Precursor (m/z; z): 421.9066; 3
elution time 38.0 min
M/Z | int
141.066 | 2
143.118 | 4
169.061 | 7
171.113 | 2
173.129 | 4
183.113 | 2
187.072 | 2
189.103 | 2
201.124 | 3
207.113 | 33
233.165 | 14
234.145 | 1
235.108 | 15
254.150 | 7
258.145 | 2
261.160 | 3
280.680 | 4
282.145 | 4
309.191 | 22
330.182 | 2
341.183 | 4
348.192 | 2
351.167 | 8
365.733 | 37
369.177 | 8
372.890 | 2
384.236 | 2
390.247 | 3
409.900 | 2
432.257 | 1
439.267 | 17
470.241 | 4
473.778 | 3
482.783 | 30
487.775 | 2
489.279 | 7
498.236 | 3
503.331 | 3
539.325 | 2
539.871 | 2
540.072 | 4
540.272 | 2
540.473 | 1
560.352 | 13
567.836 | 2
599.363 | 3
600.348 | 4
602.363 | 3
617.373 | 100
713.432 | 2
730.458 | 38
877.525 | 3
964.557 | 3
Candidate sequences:
* EGLSFLGGLRSK	confident
Error: -0.2 ppm | Order not shown by the fragments: S11-K12
Peak assignments: 617.373 (y6), 730.458 (y7), 365.733 (y7^2+), 207.113 (int SF-28), 482.783 (y9^2+), 309.191 (y6^2+), 439.267 (y8^2+), 235.108 (int SF), 233.165 (int FL-28), 560.352 (y5), 369.177 (b4-18), 169.061 (b2-18), 143.118 (int GL-28), 600.348 (y6-17), 280.680 (y5^2+), 173.129 (int LS-28), 282.145 (b3-18), 261.160 (int FL), 599.363 (y6-18), 503.331 (y4), 473.778 (y9-18^2+), 877.525 (y8), 390.247 (y3), 201.124 (int LS), 964.557 (y9), 187.072 (b2), 330.182 (int LSF-18), 567.836 (y11^2+), 348.192 (int LSF), 539.325 (y10^2+), 171.113 (int GL), 183.113 (int LS-18), 384.236 (int GGLR), 258.145 (int GLS), 713.432 (y7-17), 234.145 (y2)

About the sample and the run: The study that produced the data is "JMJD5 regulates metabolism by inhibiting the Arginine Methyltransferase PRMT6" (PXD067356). Species listed for the study: Homo sapiens and Mus musculus. Recorded for this sample: genotype: JMJD5 wild type. Digestion: trypsin. Tandem mass spectra were obtained on Orbitrap Fusion Lumos by means of HCD fragmentation.